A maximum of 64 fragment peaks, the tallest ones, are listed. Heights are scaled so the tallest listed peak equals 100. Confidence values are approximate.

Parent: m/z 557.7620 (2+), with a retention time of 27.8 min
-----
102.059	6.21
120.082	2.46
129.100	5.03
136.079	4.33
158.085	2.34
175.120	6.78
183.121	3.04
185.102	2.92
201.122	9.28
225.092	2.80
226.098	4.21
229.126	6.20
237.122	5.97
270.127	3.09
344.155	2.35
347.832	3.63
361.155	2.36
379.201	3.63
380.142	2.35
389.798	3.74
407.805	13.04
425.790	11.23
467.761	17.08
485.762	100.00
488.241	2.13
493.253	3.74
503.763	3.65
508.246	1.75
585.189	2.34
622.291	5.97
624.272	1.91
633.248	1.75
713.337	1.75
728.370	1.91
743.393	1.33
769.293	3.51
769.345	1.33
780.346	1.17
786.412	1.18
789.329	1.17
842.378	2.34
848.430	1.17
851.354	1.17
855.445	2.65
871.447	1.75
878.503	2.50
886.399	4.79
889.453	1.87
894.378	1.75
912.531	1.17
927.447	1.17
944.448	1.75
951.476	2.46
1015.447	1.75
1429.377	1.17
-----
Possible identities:
- VETYENGFR, 90%
Calculated monoisotopic mass: 1113.5091 Da
Precursor mass error: +0.3 ppm
From protein: UDP-N-acetylglucosamine 1-carboxyvinyltransferase (murA, Q8NML5)
Residues: 274-282
Organism: Corynebacterium glutamicum
Ion assignments: 175.120 (y1 +R), 493.253 (y4 +NGF), 622.291 (y5 +E), 886.399 (y7 +TY), 1015.447 (y8 +E), 201.122 (a2), 120.082 (immonium F), 136.079 (immonium Y)

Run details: The biological source of the sample is Corynebacterium glutamicum ATCC 13032. Sample details: strain: ATCC 13032; genotype: wild type; material: cells; medium: glucose minimal medium; time: late exponential phase; treatment: regular iron; dose: 36 µM iron. enzyme=trypsin. Measurements were performed with TripleTOF 6600 as the instrument.